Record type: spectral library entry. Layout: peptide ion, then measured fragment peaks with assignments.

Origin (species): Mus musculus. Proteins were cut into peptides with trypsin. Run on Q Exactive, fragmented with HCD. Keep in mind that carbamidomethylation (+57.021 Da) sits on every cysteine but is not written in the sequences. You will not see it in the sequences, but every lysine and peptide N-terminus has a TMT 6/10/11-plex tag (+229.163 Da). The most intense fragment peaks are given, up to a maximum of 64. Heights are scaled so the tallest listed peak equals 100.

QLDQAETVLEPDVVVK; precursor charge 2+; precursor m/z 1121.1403
105.383	7	?
114.128	7	?
114.762	8	?
136.076	13	?
138.265	6	?
147.610	8	?
174.056	9	?
175.119	14	?
176.160	13	?
186.169	6	?
188.160	6	?
193.650	6	?
198.053	6	?
213.087	10	int(PD)
219.427	6	?
219.618	8	?
219.812	7	?
230.170	100	intact tag
272.860	7	?
273.177	8	?
330.234	12	a1
355.060	6	?
358.229	44	b1
359.169	6	?
376.276	100	y1
416.235	12	?
443.144	8	?
471.311	21	b2
475.345	54	y2
532.365	10	?
548.794	8	?
574.415	12	y3
586.299	10	?
586.339	66	b3
673.480	32	y4
697.035	8	?
714.396	11	b4
785.435	15	b5
861.895	7	?
885.443	8	?
885.559	34	y6
914.479	10	b6
915.482	13	?
928.456	8	?
966.695	8	?
998.513	9	?
1011.027	9	?
1015.530	12	b7
1333.054	8	?
1356.712	11	b10
1435.182	8	?
1479.906	10	?
1813.596	9	?
1905.830	10	?
Chance of being right: 99%

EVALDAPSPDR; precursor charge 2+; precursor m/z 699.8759
112.087	10	Imm-R-NH3
113.071	3	?
115.087	6	?
116.071	6	?
119.049	3	?
120.081	13	?
123.117	5	?
136.076	27	?
157.108	4	y1-H2O
158.093	22	y1-NH3
173.150	3	?
175.119	87	y1
176.160	3	?
185.092	6	int(PS)
186.153	3	?
188.160	6	?
190.098	9	?
202.108	4	?
213.087	8	int(PD)
216.123	6	?
218.082	3	?
230.114	7	?
230.170	37	intact tag
234.124	10	?
236.092	24	?
255.108	3	?
262.119	5	?
264.087	22	?
273.120	4	y2-NH3
278.114	5	?
284.186	9	?
298.201	4	?
305.161	16	?
322.188	7	?
327.167	7	?
331.218	21	a1
359.213	53	b1
360.119	3	?
370.172	18	y3-NH3
378.130	11	?
387.198	6	y3
402.177	7	?
419.204	10	?
430.287	10	a2
439.194	4	?
458.282	30	b2
529.319	34	b3
554.257	4	y5-NH3
571.283	7	y5
599.294	25	?
612.309	4	?
624.309	8	y6-H2O
625.292	6	y6-NH3
642.321	100	y6
642.399	11	b4
658.389	14	?
684.367	9	?
757.429	63	b5
828.467	17	b6
941.470	5	y9
1040.534	5	y10
1241.616	6	?
1242.627	7	?
1244.631	7	?
Chance of being right: 99%